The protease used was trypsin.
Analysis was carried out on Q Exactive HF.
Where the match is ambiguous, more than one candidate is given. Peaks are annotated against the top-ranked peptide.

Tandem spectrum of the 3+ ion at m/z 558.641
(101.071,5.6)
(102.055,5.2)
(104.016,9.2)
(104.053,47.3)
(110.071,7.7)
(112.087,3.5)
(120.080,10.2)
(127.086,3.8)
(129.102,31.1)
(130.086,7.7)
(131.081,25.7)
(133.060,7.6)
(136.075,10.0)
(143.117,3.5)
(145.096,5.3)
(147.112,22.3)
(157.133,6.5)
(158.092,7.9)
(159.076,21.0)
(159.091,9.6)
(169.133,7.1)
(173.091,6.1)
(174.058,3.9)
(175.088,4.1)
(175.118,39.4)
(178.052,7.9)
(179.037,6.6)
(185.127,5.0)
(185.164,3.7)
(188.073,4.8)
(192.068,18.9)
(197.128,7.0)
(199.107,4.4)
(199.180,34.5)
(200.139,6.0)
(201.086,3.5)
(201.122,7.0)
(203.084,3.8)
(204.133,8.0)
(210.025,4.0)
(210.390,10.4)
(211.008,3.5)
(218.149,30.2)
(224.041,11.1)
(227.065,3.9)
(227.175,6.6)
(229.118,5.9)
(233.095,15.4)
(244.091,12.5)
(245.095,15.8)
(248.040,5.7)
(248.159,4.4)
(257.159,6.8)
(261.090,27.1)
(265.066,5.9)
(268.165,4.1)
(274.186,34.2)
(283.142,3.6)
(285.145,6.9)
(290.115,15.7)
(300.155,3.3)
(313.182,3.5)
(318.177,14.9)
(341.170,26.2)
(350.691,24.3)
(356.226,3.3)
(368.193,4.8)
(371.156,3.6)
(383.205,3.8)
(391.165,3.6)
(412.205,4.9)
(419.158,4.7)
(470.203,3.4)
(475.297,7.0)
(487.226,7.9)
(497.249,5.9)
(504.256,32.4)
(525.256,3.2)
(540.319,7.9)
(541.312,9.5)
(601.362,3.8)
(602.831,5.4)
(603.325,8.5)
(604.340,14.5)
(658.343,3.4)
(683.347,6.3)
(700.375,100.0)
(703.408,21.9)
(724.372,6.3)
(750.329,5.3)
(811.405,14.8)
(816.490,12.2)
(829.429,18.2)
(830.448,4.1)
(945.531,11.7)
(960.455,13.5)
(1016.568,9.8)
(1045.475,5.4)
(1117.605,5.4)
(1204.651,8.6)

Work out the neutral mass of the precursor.
Neutral mass = 3 × (m/z − 1.00728) = 1672.901 Da.

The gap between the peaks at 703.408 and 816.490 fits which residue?
The observed gap, 113.082, agrees with the residue mass of leucine or isoleucine (L/I), 113.084.

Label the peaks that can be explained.
175.118 is y1+ +R | 475.297 is y4+ +TAK | 604.340 is y5+ +E | 703.408 is y6+ +V | 816.490 is y7+ +I | 945.531 is y8+ +E | 1016.568 is y9+ +A | 1117.605 is y10+ +T | 1204.651 is y11+ +S | 602.831 is y11++ | 724.372 is y13++ +DQ | 227.175 is b2+ +LI | 658.343 is b6+ | 158.092 is y1-NH3+ | 199.180 is a2+ | 101.071 is imm Q | 102.055 is imm E | 112.087 is imm R-NH3

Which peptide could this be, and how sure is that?
LIDQSTAEIVETAKR
Probability correct: 0.99